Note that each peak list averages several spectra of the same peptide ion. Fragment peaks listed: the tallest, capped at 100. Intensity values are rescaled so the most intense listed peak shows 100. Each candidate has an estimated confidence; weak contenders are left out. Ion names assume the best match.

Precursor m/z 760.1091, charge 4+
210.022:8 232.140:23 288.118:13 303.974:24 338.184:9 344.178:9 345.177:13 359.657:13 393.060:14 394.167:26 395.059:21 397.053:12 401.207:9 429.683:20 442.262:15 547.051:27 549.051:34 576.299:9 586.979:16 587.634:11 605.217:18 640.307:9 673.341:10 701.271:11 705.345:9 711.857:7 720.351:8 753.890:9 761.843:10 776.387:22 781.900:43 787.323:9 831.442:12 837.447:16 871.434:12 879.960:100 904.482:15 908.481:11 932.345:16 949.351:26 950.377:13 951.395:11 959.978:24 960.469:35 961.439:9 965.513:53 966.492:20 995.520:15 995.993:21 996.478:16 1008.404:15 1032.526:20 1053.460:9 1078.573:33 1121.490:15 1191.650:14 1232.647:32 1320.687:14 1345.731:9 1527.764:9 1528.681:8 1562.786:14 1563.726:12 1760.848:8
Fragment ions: y2 +GR 232.14, y5 +TKD 576.30, y6 +E 705.35, y7 +A 776.39, y8 +K 904.48, y9 +Q 1032.53, y11 +SL 1232.65, y12 +I 1345.73, y14 +GC[+57.0215] 1562.79, y14^2 781.90, y15^2 +V 831.44, y16^2 +P 879.96, y16^3 586.98, y17^2 +C[+57.0215] 959.98, y17^3 640.31, y18^2 +A 995.52, b5 605.22, b8 +LC[+57.0215]A 949.35, y6-H2O^2 344.18, y16-NH3^2 871.43, b6-NH3 701.27, b8-NH3 932.35, int. TKD 345.18, int. ISLQ 442.26, y17^2+i 960.47
Best hit: C[+57.0215]VAC[+57.0215]NLC[+57.0215]AVAC[+57.0215]PVGC[+57.0215]ISLQKAETKDGR
Certainty: 0.99
Other candidates: none close
Chemical formula: C122H209N39O41S5
Cleavages seen: 15 of 26
Organism: Escherichia coli
Residues the ladder does not order: C1-N5, L6-A8, G14-C15, S17-L18, T23-D25, G26-R27

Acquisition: Organism of origin: Escherichia coli. The fragments were produced by HCD.